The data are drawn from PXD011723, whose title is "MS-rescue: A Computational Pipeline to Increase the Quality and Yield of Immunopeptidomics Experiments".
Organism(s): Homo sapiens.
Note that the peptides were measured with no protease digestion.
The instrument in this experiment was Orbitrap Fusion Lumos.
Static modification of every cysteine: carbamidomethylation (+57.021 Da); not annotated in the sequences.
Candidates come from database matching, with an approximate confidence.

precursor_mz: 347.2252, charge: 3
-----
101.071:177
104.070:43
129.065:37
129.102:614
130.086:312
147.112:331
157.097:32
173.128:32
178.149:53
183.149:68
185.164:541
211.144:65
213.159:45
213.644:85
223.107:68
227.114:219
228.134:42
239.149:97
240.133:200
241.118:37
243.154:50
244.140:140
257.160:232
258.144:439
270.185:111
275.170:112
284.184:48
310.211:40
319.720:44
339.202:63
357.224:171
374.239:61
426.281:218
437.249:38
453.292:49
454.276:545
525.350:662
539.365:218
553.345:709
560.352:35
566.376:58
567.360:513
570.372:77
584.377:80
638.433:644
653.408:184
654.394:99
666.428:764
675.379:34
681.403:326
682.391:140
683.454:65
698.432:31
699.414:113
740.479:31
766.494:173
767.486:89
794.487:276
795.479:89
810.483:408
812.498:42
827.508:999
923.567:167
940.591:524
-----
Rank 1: VISRPIVQK 0.99
Mods: none
Monoisotopic mass: 1038.6550 Da
Precursor error: -1.1 ppm
Explained intensity: 69%
Backbone bonds with an ion: 8 of 8
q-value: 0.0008
Species: Homo sapiens
Stretches of unproven order: none
Peak labels: 147.11 (y1), 275.17 (y2), 374.24 (y3), 584.38 (y5), 740.48 (y6), 827.51 (y7), 940.59 (y8), 213.16 (b2), 553.35 (b5), 666.43 (b6), 129.10 (y1-H2O), 130.09 (y1-NH3), 257.16 (y2-H2O), 258.14 (y2-NH3), 810.48 (y7-NH3), 923.57 (y8-NH3), 185.16 (a2), 525.35 (a5), 638.43 (a6), 183.15 (int. PI-CO), 211.14 (int. PI), 228.13 (int. VQ), 244.14 (int. SR), 310.21 (int. PIV), 357.22 (int. ISR), 454.28 (int. ISRP), 101.07 (immonium Q)